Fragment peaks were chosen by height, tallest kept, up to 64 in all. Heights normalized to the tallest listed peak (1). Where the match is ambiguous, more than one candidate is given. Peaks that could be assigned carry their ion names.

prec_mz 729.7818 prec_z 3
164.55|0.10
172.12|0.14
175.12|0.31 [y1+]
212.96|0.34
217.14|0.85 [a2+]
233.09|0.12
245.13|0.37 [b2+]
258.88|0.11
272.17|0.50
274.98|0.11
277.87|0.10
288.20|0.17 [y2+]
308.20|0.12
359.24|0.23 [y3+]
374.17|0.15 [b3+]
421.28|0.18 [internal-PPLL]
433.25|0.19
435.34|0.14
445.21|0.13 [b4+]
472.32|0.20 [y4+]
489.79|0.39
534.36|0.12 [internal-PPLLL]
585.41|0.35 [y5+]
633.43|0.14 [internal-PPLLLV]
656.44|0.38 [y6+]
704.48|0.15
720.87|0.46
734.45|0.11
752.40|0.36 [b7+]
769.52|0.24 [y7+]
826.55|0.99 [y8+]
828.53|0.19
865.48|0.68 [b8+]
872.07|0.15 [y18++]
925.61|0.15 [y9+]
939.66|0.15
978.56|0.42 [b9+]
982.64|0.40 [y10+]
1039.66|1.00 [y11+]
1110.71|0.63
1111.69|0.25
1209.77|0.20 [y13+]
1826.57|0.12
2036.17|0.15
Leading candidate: MLEAPPLLLVAGGVGLALLALR
Confidence in the match: very high, 99%
Modifications: none | Chemical formula: C102H179N25O25S | Share of listed intensity explained: 64% | Backbone bonds with an ion: 17 of 21 | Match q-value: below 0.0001 | Taxon: Bos taurus | Measured neutral mass: 2186.324 Da | Residues the ladder does not order: M1-L2, P5-L7, V10-A11

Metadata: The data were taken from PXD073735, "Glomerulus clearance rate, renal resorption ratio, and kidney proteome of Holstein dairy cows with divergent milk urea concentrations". The sample was prepared from Bos taurus. Sample conditions: strain: German Holstein; material: kidney cortex and medulla; medium: total mixed ration, 15% crude protein. Enzyme: trypsin. Data were collected on Q Exactive HF.